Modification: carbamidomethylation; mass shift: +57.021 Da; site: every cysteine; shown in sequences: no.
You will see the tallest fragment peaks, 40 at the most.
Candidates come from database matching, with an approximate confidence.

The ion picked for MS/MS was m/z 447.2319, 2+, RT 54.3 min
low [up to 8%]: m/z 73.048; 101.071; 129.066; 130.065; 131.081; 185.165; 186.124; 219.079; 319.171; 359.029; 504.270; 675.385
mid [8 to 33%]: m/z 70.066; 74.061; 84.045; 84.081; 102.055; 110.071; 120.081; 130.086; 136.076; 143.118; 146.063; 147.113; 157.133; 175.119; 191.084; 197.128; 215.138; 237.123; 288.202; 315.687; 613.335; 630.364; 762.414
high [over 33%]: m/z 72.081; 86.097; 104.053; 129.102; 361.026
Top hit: MSAMNLVK
Chance of being right: 0.90
Other possibilities: none
PTMs: none; Elemental formula: C37H68N10O11S2; Precursor mass error: -2.0 ppm; Share of listed intensity explained: 46%; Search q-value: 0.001; Neutral mass: 892.449 Da
Annotated peaks: y1 = 147.113 | y6 = 675.385 | y7 = 762.414 | b2 = 219.079 | y1-H2O = 129.102 | y1-NH3 = 130.086 | a2 = 191.084 | imm V = 72.081 | imm K-NH3 = 84.081 | imm L/I = 86.097 | imm M = 104.053

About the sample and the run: Protease for the digest: trypsin.